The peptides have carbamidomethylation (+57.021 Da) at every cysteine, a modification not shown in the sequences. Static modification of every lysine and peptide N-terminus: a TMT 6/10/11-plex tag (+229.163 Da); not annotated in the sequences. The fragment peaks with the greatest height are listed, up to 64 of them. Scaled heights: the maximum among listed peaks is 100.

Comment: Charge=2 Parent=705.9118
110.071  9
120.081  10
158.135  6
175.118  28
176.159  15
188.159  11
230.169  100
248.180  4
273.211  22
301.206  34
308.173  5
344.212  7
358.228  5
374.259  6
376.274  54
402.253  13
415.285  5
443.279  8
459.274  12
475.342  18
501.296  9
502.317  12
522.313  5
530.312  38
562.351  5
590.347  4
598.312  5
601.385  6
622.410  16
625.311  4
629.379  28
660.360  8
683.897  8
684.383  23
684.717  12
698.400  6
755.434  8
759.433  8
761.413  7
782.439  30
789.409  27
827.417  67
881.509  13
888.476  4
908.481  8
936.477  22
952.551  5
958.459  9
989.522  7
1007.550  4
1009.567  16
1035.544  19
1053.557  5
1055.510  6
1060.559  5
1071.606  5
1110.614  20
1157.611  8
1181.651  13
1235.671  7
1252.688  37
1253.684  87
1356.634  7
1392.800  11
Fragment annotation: 376.274 y1 +K | 475.342 y2 +V | 622.410 y3 +F | 782.439 y4 +C | 881.509 y5 +V | 952.551 y6 +A | 1009.567 y7 +G | 1110.614 y8 +T | 301.206 b1 +A | 402.253 b2 +T | 459.274 b3 +G | 530.312 b4 +A | 629.379 b5 +V | 789.409 b6 +C | 936.477 b7 +F | 1035.544 b8 +V | 273.211 a1 | 374.259 a2 | 502.317 a4 | 601.385 a5 | 761.413 a6 | 908.481 a7 | 1007.550 a8 | 120.081 imm F | 230.169 cleaved tag
Proposed sequence: ATGAVCFVK
ID confidence: firm
Mass error: -1.1 ppm | Share of listed intensity explained: 52% | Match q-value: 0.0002

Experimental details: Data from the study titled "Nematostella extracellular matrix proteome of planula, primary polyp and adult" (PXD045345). The analysed material came from Nematostella vectensis. Sample details: material: decellularized mesoglea (extracellular matrix). Proteins were subjected to digestion with trypsin. The data come from Q Exactive.